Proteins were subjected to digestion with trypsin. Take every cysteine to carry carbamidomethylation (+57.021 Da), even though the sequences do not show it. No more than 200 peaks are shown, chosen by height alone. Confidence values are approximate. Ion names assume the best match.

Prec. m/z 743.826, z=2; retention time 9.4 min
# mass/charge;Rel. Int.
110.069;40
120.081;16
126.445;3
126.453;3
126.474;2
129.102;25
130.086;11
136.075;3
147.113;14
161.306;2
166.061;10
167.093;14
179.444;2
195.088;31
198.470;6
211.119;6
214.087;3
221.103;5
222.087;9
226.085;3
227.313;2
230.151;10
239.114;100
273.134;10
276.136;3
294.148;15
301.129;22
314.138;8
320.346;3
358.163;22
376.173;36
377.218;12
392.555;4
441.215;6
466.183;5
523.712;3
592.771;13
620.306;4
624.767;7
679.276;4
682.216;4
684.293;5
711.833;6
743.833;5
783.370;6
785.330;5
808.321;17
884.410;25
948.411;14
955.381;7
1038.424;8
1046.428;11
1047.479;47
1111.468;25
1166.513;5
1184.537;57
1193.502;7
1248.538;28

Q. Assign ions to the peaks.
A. 147.113 is y1 +K; 294.148 is y2 +M(ox); 441.215 is y3 +F; 684.293 is y5 +NE; 948.411 is y7 +TY; 1111.468 is y8 +Y; 1248.538 is y9 +H; 624.767 is y9++; 239.114 is b2 +TH; 376.173 is b3 +H; 1046.428 is b8; 523.712 is b8++; 1193.502 is b9 +F; 129.102 is y1-H2O; 130.086 is y1-NH3; 230.151 is y2-CH4SO; 276.136 is y2-H2O; 377.218 is y3-CH4SO; 620.306 is y5-CH4SO; 783.370 is y6-CH4SO; 884.410 is y7-CH4SO; 1047.479 is y8-CH4SO; 1184.537 is y9-CH4SO; 592.771 is y9-CH4SO++; 221.103 is b2-H2O; 358.163 is b3-H2O; 785.330 is b6-H2O; 211.119 is a2; 273.134 is int(HY-CO); 301.129 is int(HY); 110.069 is imm(H); 120.081 is imm(F); 136.075 is imm(Y)

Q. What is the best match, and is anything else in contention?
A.
#1 THHYTYNEFM(ox)K	99%

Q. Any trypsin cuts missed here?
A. Zero missed sites.

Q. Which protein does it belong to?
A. Enoyl reductase (ER) domain-containing protein (SMACR_00250, A0A8S9A423), residues 345 to 355.